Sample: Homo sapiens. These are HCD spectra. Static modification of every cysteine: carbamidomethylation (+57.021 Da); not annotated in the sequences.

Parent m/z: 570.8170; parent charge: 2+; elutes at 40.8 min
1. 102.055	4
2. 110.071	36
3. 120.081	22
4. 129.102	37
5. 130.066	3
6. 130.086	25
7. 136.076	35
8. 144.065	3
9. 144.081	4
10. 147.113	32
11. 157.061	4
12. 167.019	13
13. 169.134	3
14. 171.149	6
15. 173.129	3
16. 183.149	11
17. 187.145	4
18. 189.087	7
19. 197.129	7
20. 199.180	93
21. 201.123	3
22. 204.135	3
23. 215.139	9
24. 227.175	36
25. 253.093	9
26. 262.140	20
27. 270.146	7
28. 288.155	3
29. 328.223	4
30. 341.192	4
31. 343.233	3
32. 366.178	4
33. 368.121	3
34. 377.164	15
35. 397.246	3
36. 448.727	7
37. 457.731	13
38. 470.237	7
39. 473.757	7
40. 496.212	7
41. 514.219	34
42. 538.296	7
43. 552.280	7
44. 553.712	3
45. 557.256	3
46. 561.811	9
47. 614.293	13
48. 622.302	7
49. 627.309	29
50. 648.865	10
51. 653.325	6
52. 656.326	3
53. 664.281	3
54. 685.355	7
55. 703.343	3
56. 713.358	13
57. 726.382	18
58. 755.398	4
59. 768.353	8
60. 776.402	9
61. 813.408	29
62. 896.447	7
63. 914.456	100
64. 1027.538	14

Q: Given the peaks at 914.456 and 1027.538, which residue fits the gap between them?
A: Peak-to-peak difference 113.082; matches leucine or isoleucine (L/I), residue mass 113.084.

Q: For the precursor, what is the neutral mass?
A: The value is 1139.619 Da, the product of (m/z − 1.00728) and 2.

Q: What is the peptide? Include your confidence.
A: LLTSVLHDDK, 99%

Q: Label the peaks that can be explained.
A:
mz,ion
110.07,immonium H
129.10,y1-H2O+
130.09,y1-NH3+
147.11,y1+
187.15,int. LT-CO
189.09,int. TS
197.13,int. LT-H2O
199.18,a2+
215.14,int. LT
227.18,b2+
253.09,int. HD
262.14,y2+
270.15,int. TSV-H2O
288.16,int. TSV
328.22,b3+
366.18,int. LHD
368.12,int. HDD
377.16,y3+
397.25,b4-H2O+
448.73,y8-H2O++
457.73,y8++
496.21,y4-H2O+
514.22,y4+
561.81,precursor-H2O++
627.31,y5+
726.38,y6+
813.41,y7+
896.45,y8-H2O+
914.46,y8+
1027.54,y9+

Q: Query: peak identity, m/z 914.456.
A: Ion: y8+. m/z: 914.456. Corresponds to the last 8 residues (TSVLHDDK), charge 1+.

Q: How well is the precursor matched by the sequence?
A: The theoretical m/z is 570.8166, which gives an error of +0.7 ppm.

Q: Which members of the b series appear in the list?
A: b2 and b3.

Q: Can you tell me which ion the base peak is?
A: Identity of m/z 914.456: y8+ - the last 8 residues (TSVLHDDK), charge 1+.